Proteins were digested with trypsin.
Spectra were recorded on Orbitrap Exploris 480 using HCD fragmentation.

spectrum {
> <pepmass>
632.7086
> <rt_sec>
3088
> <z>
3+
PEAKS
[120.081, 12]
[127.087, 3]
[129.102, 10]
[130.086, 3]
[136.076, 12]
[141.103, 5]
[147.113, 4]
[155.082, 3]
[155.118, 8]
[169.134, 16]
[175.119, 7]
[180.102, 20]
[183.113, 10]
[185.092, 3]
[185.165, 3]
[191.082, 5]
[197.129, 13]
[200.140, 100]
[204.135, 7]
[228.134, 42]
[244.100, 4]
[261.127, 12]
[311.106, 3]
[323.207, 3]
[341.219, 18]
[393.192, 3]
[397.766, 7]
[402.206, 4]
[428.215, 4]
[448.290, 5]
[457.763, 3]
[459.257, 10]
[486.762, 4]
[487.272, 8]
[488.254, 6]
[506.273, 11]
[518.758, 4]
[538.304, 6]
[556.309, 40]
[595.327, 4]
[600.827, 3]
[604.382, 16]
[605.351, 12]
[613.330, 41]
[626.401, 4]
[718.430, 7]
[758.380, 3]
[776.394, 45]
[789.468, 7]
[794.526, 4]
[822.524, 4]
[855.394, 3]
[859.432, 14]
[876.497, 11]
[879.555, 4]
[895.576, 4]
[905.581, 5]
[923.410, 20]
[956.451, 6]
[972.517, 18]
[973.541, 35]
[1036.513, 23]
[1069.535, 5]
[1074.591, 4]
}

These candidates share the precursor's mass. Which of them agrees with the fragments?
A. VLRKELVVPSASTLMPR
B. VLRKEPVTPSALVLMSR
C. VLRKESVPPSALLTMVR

The answer is B. Totals of matched b and y ions: 2 for A, 12 for B and 3 for C.

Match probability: 0.99
Fragment annotation: y1 175.119; y3 393.192; y4 506.273; y5 605.351; y6 718.430; y7 789.468; y8 876.497; y9 973.541; y9²⁺ 487.272; y10 1074.591; b5 626.401; b7 822.524; a2 185.165; a7 794.526
Probable second peptide in the scan: NILM(ox)YGPPGTGK, 2+, precursor 632.32. Ions: y1 147.113; y2 204.135; b2 228.134; b3 341.219; y5 459.257; b4 488.254; y6 556.309; y7 613.330; y8 776.394; y10 1036.513